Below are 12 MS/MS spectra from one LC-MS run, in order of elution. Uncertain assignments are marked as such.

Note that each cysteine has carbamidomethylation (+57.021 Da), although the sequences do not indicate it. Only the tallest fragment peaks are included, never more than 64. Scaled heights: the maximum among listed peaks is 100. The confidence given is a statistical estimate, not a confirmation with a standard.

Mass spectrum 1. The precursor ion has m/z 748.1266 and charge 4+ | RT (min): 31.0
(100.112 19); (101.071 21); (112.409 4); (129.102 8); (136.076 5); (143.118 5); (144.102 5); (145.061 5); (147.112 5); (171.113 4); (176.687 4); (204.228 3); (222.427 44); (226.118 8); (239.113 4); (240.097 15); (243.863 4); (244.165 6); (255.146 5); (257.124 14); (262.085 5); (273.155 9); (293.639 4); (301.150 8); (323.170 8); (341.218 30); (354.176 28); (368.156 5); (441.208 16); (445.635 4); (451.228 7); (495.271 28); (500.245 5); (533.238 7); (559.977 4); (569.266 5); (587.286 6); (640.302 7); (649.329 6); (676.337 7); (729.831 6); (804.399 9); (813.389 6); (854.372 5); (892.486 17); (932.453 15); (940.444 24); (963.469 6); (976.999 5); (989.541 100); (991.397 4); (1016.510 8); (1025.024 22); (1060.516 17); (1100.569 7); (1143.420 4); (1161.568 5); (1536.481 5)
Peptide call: GSGVAQSPQQPPPQQQQQQPPQQPTPPK as its M+1 isotope
Conf.: unlikely
Other contenders: GSGVAQSPQQPPPQQQQ[+0.9840]QQPPQQPTPPK [unlikely]; GSGVAQSPQQPPPQQQ[+0.9840]QQQPPQQPTPPK [unlikely]; GSGVAQSPQQPPPQQ[+0.9840]QQQQPPQQPTPPK [unlikely]
Fragment annotation for the first candidate:
imm Q	101.071
y1-18	129.102
b2	145.061
y1	147.112
y3^2	171.113
PQ internal	226.118
y2	244.165
QQ internal	257.124
a4	273.155
b4	301.150
QPP internal	323.170
y3	341.218
b5-18	354.176
QSPQ internal	441.208
PQQP internal	451.228
y9^2	495.271
b6	500.245
b7-18	569.266
PPQQPT internal	649.329
PPPQQQ internal	676.337
y8	892.486
b10	940.444
y9	989.541
y18-17^2	1016.510
y18^2	1025.024
y10-17	1100.569

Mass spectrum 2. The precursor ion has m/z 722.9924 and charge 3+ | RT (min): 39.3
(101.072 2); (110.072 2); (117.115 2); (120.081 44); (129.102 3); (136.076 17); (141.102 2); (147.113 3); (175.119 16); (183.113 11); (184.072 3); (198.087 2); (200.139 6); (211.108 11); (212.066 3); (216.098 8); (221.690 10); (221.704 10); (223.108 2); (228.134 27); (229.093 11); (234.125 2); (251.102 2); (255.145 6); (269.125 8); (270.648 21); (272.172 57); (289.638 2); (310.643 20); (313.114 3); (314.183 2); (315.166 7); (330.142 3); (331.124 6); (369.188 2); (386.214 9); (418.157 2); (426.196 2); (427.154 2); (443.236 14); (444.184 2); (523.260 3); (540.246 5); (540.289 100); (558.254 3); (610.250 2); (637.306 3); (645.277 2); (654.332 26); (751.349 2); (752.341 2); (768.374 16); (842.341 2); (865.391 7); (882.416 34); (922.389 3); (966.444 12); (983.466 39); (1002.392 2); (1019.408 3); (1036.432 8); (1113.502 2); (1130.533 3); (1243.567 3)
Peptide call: LNSQDSYNNFTNNNPGNPR as its M+1 isotope
Conf.: probable
Other contenders: none close
Formula: C89H132N30O34
Stretches of unproven order: L1-N2, Q4-D5, Y7-N8
Fragment annotation:
imm Q	101.072
imm F	120.081
imm Y	136.076
y1	175.119
SQ-18 internal	198.087
a2	200.139
b2-17	211.108
SQ internal	216.098
SY-28 internal	223.108
b2	228.134
NN internal	229.093
SY internal	251.102
y2-17	255.145
NPG internal	269.125
y5^2	270.648
y2	272.172
SQD-18 internal	313.114
b3	315.166
NSQ internal	330.142
SQD internal	331.124
y3-17	369.188
y3	386.214
SQDS internal	418.157
b4-17	426.196
y4	443.236
TNNN internal	444.184
y5-17	523.260
b5-18	540.246
y5	540.289
b5	558.254
y6-17	637.306
b6	645.277
y6	654.332
y7-17	751.349
y13-18^2	752.341
y7	768.374
y8-17	865.391
y8	882.416
b8	922.389
y9-17	966.444
y9	983.466
b9-17	1019.408
b9	1036.432
y10-17	1113.502
y10	1130.533

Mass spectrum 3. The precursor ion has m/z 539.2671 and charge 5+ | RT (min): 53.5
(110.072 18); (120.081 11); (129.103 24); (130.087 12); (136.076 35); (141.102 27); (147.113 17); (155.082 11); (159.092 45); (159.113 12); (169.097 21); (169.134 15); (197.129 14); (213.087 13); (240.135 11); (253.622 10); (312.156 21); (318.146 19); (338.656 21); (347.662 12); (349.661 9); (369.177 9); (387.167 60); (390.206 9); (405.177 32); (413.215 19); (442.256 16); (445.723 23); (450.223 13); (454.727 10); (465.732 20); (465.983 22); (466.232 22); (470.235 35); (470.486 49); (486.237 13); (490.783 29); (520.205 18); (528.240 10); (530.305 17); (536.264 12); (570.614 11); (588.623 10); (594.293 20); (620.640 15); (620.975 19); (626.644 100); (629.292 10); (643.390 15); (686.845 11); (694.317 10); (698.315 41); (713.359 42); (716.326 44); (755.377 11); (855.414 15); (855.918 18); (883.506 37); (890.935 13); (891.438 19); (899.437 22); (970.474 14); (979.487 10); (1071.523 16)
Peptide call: DPVPGYSVPAAEHSTITAWGKDHEK
Conf.: confident
Other contenders: none close
Formula: C120H178N32O39
Stretches of unproven order: D1-P2, P4-G5, A11-E12, S14-I16, G20-K21, H23-E24
Fragment annotation:
imm H	110.072
y1-18	129.103
y1-17	130.087
imm Y	136.076
PA-28 internal	141.102
y1	147.113
PG internal	155.082
imm W	159.092
PA internal	169.097
PV-28 internal	169.134
PV internal	197.129
b2	213.087
PAA internal	240.135
b3	312.156
PGY internal	318.146
PAAE internal	369.177
PGYS internal	405.177
y3	413.215
y7^2	450.223
b5	466.232
y4	528.240
y9^2	536.264
y15^3	570.614
y16^3	594.293
y17^3	626.644
b6	629.292
y12^2	686.845
b7-18	698.315
y6	713.359
b7	716.326
y13^2	755.377
y15^2	855.414
y15^2 iso1	855.918
y16^2	890.935
y16^2 iso1	891.438
y7	899.437
y8	970.474
y9	1071.523

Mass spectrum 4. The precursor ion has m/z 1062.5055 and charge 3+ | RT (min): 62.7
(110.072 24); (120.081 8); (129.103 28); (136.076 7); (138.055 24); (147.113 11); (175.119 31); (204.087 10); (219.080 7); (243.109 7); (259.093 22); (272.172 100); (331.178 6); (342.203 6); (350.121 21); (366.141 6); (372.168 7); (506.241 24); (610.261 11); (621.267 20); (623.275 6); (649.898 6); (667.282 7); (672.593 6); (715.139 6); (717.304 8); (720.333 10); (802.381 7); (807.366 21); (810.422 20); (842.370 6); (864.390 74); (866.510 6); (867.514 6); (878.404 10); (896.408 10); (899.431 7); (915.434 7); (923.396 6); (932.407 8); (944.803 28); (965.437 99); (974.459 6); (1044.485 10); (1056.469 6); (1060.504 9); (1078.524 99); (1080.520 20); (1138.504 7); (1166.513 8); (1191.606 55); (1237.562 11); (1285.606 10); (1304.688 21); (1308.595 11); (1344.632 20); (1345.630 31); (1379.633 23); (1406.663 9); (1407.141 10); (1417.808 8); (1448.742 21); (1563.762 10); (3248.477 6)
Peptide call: GTEGHQGPLTCVAANQDGSLILTGSVDCQAK as its M+1 isotope
Conf.: probable
Other contenders: none close
Formula: C130H214N40O49S2
Stretches of unproven order: G1-Q6, P8-C11, N15-Q16, G18-S19, C28-A30
Fragment annotation:
imm H	110.072
y1-18	129.103
y1	147.113
NQ internal	243.109
y4	506.241
b6	610.261
y5	621.267
b7	667.282
y6	720.333
b16-18^2	802.381
y7	807.366
y8	864.390
b19-17^2	932.407
y9	965.437
y10-18	1060.504
y10	1078.524
b11	1138.504
y11	1191.606
b12	1237.562
y12	1304.688
b13	1308.595
b14	1379.633
y14	1448.742
y15	1563.762

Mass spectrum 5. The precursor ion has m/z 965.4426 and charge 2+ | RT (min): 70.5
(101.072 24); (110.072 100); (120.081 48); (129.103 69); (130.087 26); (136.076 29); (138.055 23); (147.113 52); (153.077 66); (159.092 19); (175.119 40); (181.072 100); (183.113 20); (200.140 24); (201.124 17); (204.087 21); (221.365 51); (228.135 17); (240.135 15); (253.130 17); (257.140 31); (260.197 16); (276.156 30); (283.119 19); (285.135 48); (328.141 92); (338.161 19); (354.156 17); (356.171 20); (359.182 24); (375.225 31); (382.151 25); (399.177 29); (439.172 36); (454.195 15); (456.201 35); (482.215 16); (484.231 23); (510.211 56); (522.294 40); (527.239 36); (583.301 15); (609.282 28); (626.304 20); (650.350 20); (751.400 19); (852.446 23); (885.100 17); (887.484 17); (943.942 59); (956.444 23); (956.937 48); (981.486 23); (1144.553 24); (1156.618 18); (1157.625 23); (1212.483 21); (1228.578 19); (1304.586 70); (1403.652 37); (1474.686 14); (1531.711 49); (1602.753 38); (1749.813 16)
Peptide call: [+43.0058]-HFAGAVCYETTQFVEK
Conf.: confident
Other contenders: none close
Formula: C86H124N22O27S
Stretches of unproven order: none
Fragment annotation:
imm Q	101.072
imm H	110.072
imm F	120.081
y1-18	129.103
y1-17	130.087
imm Y	136.076
y1	147.113
a1	153.077
b1	181.072
GAV internal	228.135
y2	276.156
b2	328.141
y3	375.225
b3	399.177
b4	456.201
y4	522.294
b5	527.239
b6	626.304
y5	650.350
y6	751.400
y7	852.446
prec-18^2	956.444
prec-17^2	956.937
y8	981.486
y9	1144.553
y10	1304.586
y11	1403.652
y12	1474.686
y13	1531.711
y14	1602.753
y15	1749.813

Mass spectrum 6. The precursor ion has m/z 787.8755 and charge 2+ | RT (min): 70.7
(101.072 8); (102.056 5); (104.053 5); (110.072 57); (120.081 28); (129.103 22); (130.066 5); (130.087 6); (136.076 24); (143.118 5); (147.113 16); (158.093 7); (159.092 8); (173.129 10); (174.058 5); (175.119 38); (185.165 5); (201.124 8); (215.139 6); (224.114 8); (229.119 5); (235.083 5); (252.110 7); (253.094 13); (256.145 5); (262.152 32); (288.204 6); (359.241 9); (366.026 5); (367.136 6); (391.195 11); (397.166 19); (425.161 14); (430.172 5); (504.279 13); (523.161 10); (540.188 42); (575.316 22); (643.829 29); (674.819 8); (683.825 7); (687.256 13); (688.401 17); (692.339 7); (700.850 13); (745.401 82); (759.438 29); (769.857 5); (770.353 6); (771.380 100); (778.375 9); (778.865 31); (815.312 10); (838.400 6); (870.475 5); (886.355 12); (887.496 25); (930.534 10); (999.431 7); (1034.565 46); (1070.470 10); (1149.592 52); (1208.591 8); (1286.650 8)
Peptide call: [+43.0058]-MNHDFQALALESR
Conf.: confident
Other contenders: none close
Formula: C66H103N21O22S
Stretches of unproven order: none
Fragment annotation:
imm Q	101.072
imm E	102.056
imm M	104.053
imm H	110.072
imm F	120.081
y1-17	158.093
y1	175.119
NH-28 internal	224.114
NH internal	252.110
HD internal	253.094
y2	262.152
NHD internal	367.136
y3	391.195
y4	504.279
y5	575.316
y11^2	643.829
y6	688.401
y12-17^2	692.339
y12^2	700.850
y7	759.438
prec-18^2	778.865
y8-17	870.475
y8	887.496
y9	1034.565
y10	1149.592
y11	1286.650

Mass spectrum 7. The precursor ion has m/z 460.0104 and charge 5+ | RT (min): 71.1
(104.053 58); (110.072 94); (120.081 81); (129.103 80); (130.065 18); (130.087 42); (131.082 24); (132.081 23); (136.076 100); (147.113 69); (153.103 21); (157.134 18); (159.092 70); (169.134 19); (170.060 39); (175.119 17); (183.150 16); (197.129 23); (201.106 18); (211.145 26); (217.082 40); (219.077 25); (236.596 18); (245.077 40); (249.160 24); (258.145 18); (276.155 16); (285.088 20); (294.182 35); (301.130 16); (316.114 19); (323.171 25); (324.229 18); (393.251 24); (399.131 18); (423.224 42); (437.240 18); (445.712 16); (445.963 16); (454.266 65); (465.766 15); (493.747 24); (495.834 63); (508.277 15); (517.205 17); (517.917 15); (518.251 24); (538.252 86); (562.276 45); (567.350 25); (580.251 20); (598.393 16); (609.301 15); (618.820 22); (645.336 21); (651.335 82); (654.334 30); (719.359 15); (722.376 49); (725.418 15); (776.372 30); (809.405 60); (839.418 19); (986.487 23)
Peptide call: WNN[+0.9840]TPMDEALHFGHHDVFK
Conf.: possible
Other contenders: WN[+0.9840]NTPMDEALHFGHHDVFK [possible]
These differ only in where the modification sits.
Fragment annotation for the first candidate:
imm M	104.053
imm H	110.072
imm F	120.081
y1-18	129.103
y1-17	130.087
y1	147.113
imm W	159.092
y3^2	197.129
y2	294.182
b2	301.130
DEA internal	316.114
y5^2	323.171
y3	393.251
b3-17	399.131
y8^2	493.747
y4	508.277
b4	517.205
y13^3	517.917
y13^3 iso1	518.251
y9^2	562.276
y10^2	618.820
y5	645.336
y11^2	654.334
y13^2	776.372
y7	839.418
y8	986.487

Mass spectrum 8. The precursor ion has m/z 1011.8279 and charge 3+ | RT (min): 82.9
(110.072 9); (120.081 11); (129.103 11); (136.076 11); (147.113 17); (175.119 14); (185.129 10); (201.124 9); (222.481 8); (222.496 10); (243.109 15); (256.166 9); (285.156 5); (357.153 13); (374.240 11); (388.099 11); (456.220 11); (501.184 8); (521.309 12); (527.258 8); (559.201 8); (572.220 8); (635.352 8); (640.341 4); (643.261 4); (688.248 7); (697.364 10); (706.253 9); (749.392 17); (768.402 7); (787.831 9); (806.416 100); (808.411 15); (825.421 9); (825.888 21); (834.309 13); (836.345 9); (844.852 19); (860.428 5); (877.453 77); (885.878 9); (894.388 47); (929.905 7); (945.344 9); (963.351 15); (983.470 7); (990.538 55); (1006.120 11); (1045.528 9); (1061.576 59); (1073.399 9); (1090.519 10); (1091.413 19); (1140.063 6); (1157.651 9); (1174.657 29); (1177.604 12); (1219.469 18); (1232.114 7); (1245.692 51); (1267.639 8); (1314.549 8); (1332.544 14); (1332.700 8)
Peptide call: TSGSDEEQEGAGAINQNVALAIAGNNFNLK as its M+1 isotope
Conf.: probable
Other contenders: none close
Formula: C126H202N38O49
Stretches of unproven order: T1-E7, G10-A11, G12-A13, N15-V18, N28-L29
Fragment annotation:
imm F	120.081
y1-18	129.103
y1	147.113
AI internal	185.129
NQ internal	243.109
ALA internal	256.166
NVA internal	285.156
NQN internal	357.153
y3	374.240
NQNV internal	456.220
y4	521.309
b6-18	559.201
y5	635.352
b7-18	688.248
b7	706.253
y6	749.392
y7	806.416
b8	834.309
y8-17	860.428
y8	877.453
b9-18	945.344
b9	963.351
y9	990.538
y10	1061.576
b11-18	1073.399
b11	1091.413
y11	1174.657
b13	1219.469
y12	1245.692
b14-18	1314.549
b14	1332.544

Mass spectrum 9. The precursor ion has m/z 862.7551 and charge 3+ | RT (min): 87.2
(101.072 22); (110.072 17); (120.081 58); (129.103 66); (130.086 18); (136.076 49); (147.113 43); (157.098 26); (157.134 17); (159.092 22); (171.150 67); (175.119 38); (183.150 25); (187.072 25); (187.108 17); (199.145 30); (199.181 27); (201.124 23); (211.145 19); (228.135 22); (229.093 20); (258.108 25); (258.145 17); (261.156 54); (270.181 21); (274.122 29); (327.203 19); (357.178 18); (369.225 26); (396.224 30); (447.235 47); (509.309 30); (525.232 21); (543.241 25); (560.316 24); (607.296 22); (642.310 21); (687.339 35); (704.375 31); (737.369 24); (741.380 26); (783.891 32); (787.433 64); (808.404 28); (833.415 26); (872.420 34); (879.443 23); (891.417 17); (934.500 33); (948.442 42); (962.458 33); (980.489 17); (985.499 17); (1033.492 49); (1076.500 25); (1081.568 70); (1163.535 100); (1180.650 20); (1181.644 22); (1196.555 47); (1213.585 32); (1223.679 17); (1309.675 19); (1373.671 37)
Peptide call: VVGQQ[+0.9840]DLMINNPLSQDEGSLWNK
Conf.: possible
Other contenders: VVGQ[+0.9840]QDLMINNPLSQDEGSLWNK [possible]
These differ only in where the modification sits.
Fragment annotation for the first candidate:
imm Q	101.072
y1-18	129.103
y1-17	130.086
y1	147.113
imm W	159.092
a2	171.150
b2	199.145
GSL internal	258.145
y2	261.156
y3	447.235
y4	560.316
y12^2	687.339
y6	704.375
b7	741.380
y7	833.415
b8	872.420
y8	948.442
b9	985.499
y9	1076.500
y10	1163.535
b11-17	1196.555
b11	1213.585
y12	1373.671

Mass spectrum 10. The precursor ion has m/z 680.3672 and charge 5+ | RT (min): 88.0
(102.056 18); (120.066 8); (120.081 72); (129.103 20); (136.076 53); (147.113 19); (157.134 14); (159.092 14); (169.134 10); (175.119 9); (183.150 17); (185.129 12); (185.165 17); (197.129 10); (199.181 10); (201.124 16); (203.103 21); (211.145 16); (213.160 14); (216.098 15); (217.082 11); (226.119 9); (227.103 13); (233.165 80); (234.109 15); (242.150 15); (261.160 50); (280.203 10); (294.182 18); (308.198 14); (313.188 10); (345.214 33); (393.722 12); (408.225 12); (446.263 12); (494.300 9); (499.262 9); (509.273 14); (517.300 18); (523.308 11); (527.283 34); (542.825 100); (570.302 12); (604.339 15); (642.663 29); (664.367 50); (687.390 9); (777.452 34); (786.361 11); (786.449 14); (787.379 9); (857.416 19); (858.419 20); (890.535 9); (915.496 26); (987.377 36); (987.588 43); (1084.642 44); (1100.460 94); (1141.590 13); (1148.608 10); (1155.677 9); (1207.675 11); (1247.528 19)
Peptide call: LAGAWASEAYSPQGLKPVVSTEAPPIIFATPTK
Conf.: confident
Other contenders: none close
Formula: C158H245N37O46
Stretches of unproven order: L1-A2, S7-A9, Y10-E22, P31-T32
Fragment annotation:
imm E	102.056
imm F	120.081
y1-18	129.103
imm Y	136.076
y1	147.113
a2	157.134
imm W	159.092
PV-28 internal	169.134
PI-28 internal	183.150
b2	185.129
PV internal	197.129
PI internal	211.145
SE internal	217.082
PQ internal	226.119
IF-28 internal	233.165
b3	242.150
IF internal	261.160
PPI internal	308.198
b4	313.188
y3	345.214
y4	446.263
y9^2	494.300
b5	499.262
y5	517.300
y10^2	542.825
b6	570.302
y6	664.367
y7	777.452
b9	857.416
b9 iso1	858.419
y8	890.535
y9	987.588
y10	1084.642
y11	1155.677

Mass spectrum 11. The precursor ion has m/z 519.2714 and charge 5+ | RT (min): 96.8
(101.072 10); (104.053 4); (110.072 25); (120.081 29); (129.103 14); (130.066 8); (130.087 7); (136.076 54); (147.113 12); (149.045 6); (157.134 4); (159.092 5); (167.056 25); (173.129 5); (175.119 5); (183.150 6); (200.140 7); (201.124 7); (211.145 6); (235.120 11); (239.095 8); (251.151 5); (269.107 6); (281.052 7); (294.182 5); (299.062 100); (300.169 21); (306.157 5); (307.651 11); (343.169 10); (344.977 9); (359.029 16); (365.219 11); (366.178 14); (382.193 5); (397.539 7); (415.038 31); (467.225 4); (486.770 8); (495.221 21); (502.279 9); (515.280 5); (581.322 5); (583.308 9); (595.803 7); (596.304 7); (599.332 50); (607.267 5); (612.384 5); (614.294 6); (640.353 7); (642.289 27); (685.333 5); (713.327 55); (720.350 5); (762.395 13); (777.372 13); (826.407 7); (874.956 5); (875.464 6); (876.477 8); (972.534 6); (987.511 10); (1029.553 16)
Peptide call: DLHEFALQNLMHIGPLYPHAFK as its M+1 isotope
Conf.: probable
Other contenders: none close
Formula: C122H179N31O30S
Stretches of unproven order: D1-H3, Q8-M11, H12-I13, P15-L16
Fragment annotation:
imm Q	101.072
imm M	104.053
imm H	110.072
imm F	120.081
y1-18	129.103
y1-17	130.087
imm Y	136.076
y1	147.113
PL-28 internal	183.150
a2	201.124
PL internal	211.145
PH internal	235.120
LH internal	251.151
MH internal	269.107
y2	294.182
y5^2	300.169
PHA internal	306.157
y3	365.219
b3	366.178
LMH internal	382.193
a4	467.225
y8^2	486.770
b4	495.221
y4	502.279
y9^2	515.280
y5	599.332
a5	614.294
y11^2	640.353
b5	642.289
a6	685.333
b6	713.327
y6	762.395
b7	826.407
y15-17^2	874.956
y15-17^2 iso1	875.464
y8	972.534
y9	1029.553

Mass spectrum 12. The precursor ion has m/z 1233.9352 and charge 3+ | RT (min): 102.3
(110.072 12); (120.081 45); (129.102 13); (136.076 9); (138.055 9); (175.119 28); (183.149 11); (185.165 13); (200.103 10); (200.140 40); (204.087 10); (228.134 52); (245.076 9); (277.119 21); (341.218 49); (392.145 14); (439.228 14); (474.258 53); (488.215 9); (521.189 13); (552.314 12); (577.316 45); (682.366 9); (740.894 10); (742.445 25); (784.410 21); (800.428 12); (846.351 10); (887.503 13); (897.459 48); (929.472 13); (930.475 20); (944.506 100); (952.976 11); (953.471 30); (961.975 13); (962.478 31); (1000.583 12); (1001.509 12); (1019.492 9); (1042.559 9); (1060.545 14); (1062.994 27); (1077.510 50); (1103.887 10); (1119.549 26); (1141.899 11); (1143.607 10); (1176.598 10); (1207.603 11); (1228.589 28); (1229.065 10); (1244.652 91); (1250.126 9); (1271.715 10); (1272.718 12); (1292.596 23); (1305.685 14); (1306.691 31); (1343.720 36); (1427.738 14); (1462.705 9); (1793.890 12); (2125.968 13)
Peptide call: FEDEPDLKDLFITVDEPESHVTTIETFITYR
Conf.: confident
Other contenders: none close
Formula: C168H251N37O57
Stretches of unproven order: F1-E2, P5-L7, K8-I12, T13-V14, P17-E18, T26-F27, T29-Y30
Fragment annotation:
imm H	110.072
imm F	120.081
imm Y	136.076
y1	175.119
ED internal	245.076
b2	277.119
b3	392.145
y3	439.228
b4	521.189
y4	552.314
y5-17	682.366
y12^2	740.894
y13^2	784.410
y6	800.428
b7	846.351
y15^2	897.459
y7	929.472
y16-18^2	952.976
y16-17^2	953.471
y16^2	961.975
y17^2	1019.492
y8	1042.559
y19^2	1119.549
y29^3	1141.899
y9	1143.607
b21^2	1228.589
y10	1244.652
y11	1343.720
y24^2	1427.738
b12	1462.705
y15	1793.890

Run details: Species sampled: Homo sapiens. Sample conditions: material: kidney tissue; method: LC-MS/MS, Q Exactive HF. The sample was digested using trypsin. Frag. method: HCD.